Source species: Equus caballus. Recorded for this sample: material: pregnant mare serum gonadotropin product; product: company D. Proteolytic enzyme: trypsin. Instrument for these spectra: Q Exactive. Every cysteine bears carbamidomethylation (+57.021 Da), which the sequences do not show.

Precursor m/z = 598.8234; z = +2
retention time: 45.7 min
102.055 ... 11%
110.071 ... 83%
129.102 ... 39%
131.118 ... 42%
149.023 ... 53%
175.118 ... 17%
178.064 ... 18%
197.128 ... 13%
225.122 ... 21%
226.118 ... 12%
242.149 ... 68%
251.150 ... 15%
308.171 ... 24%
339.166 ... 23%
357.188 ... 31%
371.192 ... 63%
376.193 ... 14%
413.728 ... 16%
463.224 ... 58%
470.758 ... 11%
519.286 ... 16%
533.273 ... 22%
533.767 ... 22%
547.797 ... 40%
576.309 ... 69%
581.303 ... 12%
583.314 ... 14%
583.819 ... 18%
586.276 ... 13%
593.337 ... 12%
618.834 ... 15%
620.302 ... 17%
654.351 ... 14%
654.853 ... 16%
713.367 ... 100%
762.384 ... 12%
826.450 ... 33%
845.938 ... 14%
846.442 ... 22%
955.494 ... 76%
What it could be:
1. LQELHLSSNR	0.99
Modified residues: none | Formula: C50H85N17O17 | Intensity explained: 60% | Cleavages seen: 7 of 9 | Protein: Leucine rich alpha-2-glycoprotein 1 (LRG1, A0A9L0T558) | Species: Equus caballus | Observed mass: 1195.632 Da
Peaks accounted for: y6 713.367, imm(H) 110.071, y8 955.494, y5 576.309, b2 242.149, b3 371.192, y4 463.224, y7 826.450, y6^2 357.188, y9-H2O^2 533.273, y9-NH3^2 533.767, b2-NH3 225.122, y1 175.118, y7^2 413.728, int(LH) 251.150, y3 376.193, imm(E) 102.055